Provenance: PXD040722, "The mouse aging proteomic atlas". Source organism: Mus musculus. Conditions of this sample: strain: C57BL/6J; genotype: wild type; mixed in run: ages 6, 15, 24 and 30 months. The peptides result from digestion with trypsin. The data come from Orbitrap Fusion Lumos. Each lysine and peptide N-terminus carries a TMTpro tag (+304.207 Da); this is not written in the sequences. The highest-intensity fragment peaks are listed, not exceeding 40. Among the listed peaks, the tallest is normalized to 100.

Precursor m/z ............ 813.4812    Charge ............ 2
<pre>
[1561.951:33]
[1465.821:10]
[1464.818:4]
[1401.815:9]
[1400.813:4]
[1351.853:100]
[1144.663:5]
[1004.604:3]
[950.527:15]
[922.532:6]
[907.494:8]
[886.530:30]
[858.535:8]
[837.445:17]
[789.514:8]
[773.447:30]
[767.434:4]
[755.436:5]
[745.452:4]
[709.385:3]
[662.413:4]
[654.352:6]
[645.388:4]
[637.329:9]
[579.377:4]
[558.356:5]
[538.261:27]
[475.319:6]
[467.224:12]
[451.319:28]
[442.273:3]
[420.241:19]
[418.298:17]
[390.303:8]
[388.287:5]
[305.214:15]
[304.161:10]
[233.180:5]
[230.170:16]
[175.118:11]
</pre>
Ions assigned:
451.319  y_1 +K
579.377  y_2 +Q
789.514  y_4 +IP
1004.604  y_6 +SQ
418.298  b_1 +L
475.319  b_2 +G
709.385  b_4 +M(+15.99)S
837.445  b_5 +Q
950.527  b_6 +I
1144.663  y_8-CH4SO
558.356  b_3-CH4SO
645.388  b_4-CH4SO
773.447  b_5-CH4SO
886.530  b_6-CH4SO
390.303  a_1
922.532  a_6
305.214  tag ion
Best hit: LGM(+15.99)SQIPQK (0.99)
Chemical formula: C59[13C]14H126N14[15N]4O20S; Theoretical neutral mass: 1624.9468 Da; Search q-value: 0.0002; Source protein: Utrophin (Utrn, E9Q6R7); Species: Mus musculus; Precursor neutral mass: 1624.948 Da; Order taken from the database: none